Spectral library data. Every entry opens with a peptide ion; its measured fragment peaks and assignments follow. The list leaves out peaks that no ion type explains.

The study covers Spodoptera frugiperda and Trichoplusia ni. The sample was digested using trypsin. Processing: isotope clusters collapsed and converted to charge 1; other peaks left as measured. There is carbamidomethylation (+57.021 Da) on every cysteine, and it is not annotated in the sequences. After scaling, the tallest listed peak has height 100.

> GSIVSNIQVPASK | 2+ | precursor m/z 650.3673
(129.102, 27) "y1-H2O"
(130.087, 11) "y1-NH3"
(147.113, 24) "y1"
(234.145, 18) "y2"
(240.134, 45) "b3-H2O"
(256.129, 9) "internal-PAS"
(258.145, 20) "b3"
(301.152, 7) "internal-VSN"
(315.166, 9) "internal-SNI"
(384.225, 7) "y4-H2O"
(402.235, 100) "y4"
(443.224, 10) "internal-SNIQ"
(501.304, 12) "y5"
(629.363, 9) "y6"
(742.448, 6) "y7"
(856.488, 6) "y8"
(943.521, 16) "y9"
How sure: 0.99